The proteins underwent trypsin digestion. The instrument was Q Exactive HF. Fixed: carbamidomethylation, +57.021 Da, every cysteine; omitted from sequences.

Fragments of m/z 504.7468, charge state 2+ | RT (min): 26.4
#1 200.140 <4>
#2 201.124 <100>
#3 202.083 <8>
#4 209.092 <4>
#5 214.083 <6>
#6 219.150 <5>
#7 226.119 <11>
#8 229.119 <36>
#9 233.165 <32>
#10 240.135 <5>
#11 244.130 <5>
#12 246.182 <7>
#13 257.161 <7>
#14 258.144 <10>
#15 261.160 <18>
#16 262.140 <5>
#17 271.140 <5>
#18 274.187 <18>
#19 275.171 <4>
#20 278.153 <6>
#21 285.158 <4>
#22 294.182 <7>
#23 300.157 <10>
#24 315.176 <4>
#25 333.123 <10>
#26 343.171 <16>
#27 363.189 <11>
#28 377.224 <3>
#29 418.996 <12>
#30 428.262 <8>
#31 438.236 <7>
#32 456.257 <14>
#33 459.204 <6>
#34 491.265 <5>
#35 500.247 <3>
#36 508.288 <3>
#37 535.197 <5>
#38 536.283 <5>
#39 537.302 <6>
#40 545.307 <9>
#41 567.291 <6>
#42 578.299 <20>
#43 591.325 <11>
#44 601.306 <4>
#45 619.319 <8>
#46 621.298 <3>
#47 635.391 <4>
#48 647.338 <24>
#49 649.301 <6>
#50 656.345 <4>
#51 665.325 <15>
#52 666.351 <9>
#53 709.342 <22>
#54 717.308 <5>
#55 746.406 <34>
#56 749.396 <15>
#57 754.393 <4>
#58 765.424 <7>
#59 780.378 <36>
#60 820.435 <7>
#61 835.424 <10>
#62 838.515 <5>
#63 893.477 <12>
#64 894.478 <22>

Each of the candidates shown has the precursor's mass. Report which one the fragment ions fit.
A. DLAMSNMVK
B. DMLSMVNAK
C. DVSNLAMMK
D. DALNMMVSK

It is A, DLAMSNMVK.

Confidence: 0.99
Fragment ions: a2 201.12; y7 780.38; b2 229.12; y6 709.34; y5 578.30; internal MSN 333.12; b3 300.16; y2 246.18; y4 491.27; y3 377.22